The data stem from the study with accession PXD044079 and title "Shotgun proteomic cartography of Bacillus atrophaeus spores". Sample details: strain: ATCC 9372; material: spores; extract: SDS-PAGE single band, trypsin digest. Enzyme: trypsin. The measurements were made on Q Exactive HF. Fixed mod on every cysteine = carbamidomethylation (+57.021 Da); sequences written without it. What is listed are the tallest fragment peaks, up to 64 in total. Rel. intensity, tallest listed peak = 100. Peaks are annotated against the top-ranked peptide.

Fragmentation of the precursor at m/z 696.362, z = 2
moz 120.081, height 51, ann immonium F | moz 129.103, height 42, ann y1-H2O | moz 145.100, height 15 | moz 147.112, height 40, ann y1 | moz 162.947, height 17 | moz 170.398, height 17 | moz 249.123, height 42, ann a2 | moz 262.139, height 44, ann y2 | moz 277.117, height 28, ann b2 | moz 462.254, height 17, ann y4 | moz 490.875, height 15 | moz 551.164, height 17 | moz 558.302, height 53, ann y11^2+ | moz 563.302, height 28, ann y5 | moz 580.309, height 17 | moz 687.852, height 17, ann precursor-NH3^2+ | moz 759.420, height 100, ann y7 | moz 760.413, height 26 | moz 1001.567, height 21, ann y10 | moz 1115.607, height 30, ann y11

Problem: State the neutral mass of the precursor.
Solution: 1390.709 Da, the result of (m/z minus 1.00728) times 2.

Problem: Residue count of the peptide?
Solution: It has 13 residues.

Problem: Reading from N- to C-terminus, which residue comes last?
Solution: Lysine [K].

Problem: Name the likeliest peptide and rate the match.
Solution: FENGGKPVTSLDK
Match confidence: almost certain, 99%

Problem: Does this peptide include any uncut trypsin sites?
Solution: It has none.

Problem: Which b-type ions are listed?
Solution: b2.